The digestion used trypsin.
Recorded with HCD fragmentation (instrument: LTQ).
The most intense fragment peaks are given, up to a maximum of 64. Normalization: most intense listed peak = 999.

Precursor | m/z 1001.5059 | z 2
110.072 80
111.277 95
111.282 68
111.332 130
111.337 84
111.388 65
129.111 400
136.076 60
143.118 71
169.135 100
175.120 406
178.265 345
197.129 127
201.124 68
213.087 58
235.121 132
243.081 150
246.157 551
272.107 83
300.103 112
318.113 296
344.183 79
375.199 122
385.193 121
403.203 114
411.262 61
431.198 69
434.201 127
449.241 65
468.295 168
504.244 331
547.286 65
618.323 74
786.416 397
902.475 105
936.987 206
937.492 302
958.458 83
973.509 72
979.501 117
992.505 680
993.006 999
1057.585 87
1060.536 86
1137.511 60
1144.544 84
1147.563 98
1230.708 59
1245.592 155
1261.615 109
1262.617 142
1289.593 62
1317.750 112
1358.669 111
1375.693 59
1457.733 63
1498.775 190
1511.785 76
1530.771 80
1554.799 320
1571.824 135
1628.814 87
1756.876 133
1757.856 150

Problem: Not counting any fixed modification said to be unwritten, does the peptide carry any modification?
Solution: No, none.

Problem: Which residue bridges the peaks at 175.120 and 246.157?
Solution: The spacing of 71.037 matches alanine (A), whose residue mass is 71.037.

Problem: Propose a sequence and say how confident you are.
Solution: EMGIPVITWTVRDEEAR
Assignment confidence: 99%
Other candidates: none

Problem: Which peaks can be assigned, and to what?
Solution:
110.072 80 ?
111.277 95 ?
111.282 68 ?
111.332 130 ?
111.337 84 ?
111.388 65 ?
129.111 400 ?
136.076 60 ?
143.118 71 ?
169.135 100 int PV-CO
175.120 406 y1
178.265 345 ?
197.129 127 int PV
201.124 68 int TV
213.087 58 ?
235.121 132 ?
243.081 150 b2-H2O
246.157 551 y2
272.107 83 ?
300.103 112 b3-H2O
318.113 296 b3
344.183 79 ?
375.199 122 y3
385.193 121 ?
403.203 114 a4
411.262 61 int PVIT
431.198 69 b4
434.201 127 ?
449.241 65 ?
468.295 168 ?
504.244 331 y4
547.286 65 ?
618.323 74 ?
786.416 397 y13^2+
902.475 105 ?
936.987 206 y16^2+
937.492 302 y16^2+ iso1
958.458 83 y8-NH3
973.509 72 ?
979.501 117 ?
992.505 680 p-H2O^2+
993.006 999 p-NH3^2+
1057.585 87 ?
1060.536 86 ?
1137.511 60 ?
1144.544 84 y9-NH3
1147.563 98 ?
1230.708 59 ?
1245.592 155 y10-NH3
1261.615 109 ?
1262.617 142 y10
1289.593 62 ?
1317.750 112 ?
1358.669 111 y11-NH3
1375.693 59 y11
1457.733 63 y12-NH3
1498.775 190 b13
1511.785 76 ?
1530.771 80 ?
1554.799 320 y13-NH3
1571.824 135 y13
1628.814 87 ?
1756.876 133 b15
1757.856 150 ?